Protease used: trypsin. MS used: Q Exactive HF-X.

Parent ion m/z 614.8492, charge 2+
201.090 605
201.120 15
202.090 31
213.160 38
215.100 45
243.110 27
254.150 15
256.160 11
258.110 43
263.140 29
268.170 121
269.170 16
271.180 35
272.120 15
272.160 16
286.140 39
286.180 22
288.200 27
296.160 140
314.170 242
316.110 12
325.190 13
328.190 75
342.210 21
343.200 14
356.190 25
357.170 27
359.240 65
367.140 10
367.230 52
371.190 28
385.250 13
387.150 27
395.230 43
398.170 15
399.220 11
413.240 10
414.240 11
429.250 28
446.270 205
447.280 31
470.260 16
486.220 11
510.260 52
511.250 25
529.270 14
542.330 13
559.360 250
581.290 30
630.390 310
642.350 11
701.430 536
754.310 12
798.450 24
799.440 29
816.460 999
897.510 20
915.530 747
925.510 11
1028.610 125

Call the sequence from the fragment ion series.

Since the precursor at m/z 614.8492 has charge 2+, its neutral mass is 1227.684 Da.

We read the y series from the C-terminus, starting from water plus a proton (19.018):
y2 288.200: +269.182 = possibly L/I + R (order not shown)
y3 359.240: +71.040 = A
y4 446.270: +87.030 = S
y5 559.360: +113.090 = L/I
y6 630.390: +71.030 = A
y7 701.430: +71.040 = A
y8 816.460: +115.030 = D
y9 915.530: +99.070 = V
y10 1028.610: +113.080 = L/I
Final y -> MH+: 200.08 = possibly A + E, or C + P (order not shown)

b series read N-terminus first; origin at a proton (1.007):
b2 201.090: +200.083 = possibly A + E (order not shown)
b3 314.170: +113.080 = L/I
b4 413.240: +99.070 = V

Partial sequence: {200.083}LVDAALSA{269.182}. Read L as L or I.

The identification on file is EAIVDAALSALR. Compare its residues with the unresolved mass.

EA accounts for the 200.083 gap (calc. 200.080).
LR accounts for the 269.182 gap (calc. 269.185).
Its calculated mass is 1227.682 Da, and the precursor gives 1227.684.

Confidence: 99%
Peak assignments: 288.200 = y2 +LR, 359.240 = y3 +A, 446.270 = y4 +S, 559.360 = y5 +L, 630.390 = y6 +A, 701.430 = y7 +A, 816.460 = y8 +D, 915.530 = y9 +V, 1028.610 = y10 +I, 201.090 = b2 +EA, 314.170 = b3 +I, 413.240 = b4 +V, 271.180 = y2-NH3, 342.210 = y3-NH3, 429.250 = y4-NH3, 542.330 = y5-NH3, 798.450 = y8-H2O, 799.440 = y8-NH3, 897.510 = y9-H2O, 296.160 = b3-H2O, 395.230 = b4-H2O, 510.260 = b5-H2O, 581.290 = b6-H2O, 286.180 = a3, 213.160 = int. IV, 254.150 = int. ALS-H2O, 258.110 = int. DAA, 272.160 = int. ALS, 286.140 = int. VDA, 343.200 = int. AALS, 371.190 = int. DAAL